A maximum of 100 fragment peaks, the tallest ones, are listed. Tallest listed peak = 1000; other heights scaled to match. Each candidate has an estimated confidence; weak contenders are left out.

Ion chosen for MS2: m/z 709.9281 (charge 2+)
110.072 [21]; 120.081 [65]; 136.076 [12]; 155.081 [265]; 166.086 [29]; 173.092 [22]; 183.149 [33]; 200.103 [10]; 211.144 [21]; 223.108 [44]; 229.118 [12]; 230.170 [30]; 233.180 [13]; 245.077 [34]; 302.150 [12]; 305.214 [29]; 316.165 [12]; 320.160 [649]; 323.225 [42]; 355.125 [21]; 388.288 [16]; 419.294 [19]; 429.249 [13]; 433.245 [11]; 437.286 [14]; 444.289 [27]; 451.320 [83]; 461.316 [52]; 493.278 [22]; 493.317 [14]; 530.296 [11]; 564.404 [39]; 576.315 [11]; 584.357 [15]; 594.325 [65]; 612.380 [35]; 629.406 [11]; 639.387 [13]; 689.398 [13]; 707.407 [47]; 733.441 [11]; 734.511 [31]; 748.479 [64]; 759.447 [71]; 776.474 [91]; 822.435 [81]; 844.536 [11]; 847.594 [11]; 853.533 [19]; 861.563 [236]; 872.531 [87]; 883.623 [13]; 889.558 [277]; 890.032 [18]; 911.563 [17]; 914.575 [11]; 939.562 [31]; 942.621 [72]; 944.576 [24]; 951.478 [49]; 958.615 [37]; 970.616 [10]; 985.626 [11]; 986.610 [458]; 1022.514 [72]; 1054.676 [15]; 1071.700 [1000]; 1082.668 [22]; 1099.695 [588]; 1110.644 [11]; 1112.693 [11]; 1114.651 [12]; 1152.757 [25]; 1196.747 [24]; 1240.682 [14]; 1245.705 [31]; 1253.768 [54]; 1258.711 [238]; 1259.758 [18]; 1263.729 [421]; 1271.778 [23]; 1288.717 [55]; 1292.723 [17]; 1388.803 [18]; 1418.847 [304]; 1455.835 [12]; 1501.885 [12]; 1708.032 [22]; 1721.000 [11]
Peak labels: 120.081: F immonium, 166.086: y1+, 223.108: y2+, 302.150: y3-H2O+, 305.214: whole tag, 316.165: PAF internal, 320.160: y3+, 429.249: PAFL internal, 433.245: y4+, 461.316: b1+, 530.296: y5+, 612.380: b3-NH3+, 629.406: b3+, 639.387: PAFLPL internal, 748.479: a4+, 759.447: b4-NH3+, 776.474: b4+, 861.563: a5+, 872.531: b5-NH3+, 889.558: b5+, 958.615: a6+, 986.610: b6+, 1071.700: a7+, 1082.668: b7-NH3+, 1099.695: b7+, 1196.747: b8+, 1253.768: b9+, 1418.847: parent+
Potential peptides:
- (+304.21)-RPAFLPLPGF [0.99]
Elemental formula: C64[13C]7H108N14[15N]2O14 | Theoretical neutral mass: 1417.8406 Da | Precursor error: +0.7 ppm | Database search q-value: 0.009 | Protein match: Epimerase family protein SDR39U1 (SDR39U1, A0A9F2R8B3) | Position in protein: 240-249 | Species: Python bivittatus | Termini: one end was not made by the enzyme

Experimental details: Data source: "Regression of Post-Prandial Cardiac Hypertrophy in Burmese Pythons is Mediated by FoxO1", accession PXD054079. Sample source (organism): Python bivittatus. Experimental condition: material: heart ventricle tissue; mixed: pooled feeding timepoints (TMT multiplex). Proteins were proteolysed with trypsin. Acquired on Q Exactive HF-X. The peak lists were processed by MaxQuant, which moves fragments of known charge to their 1+ m/z.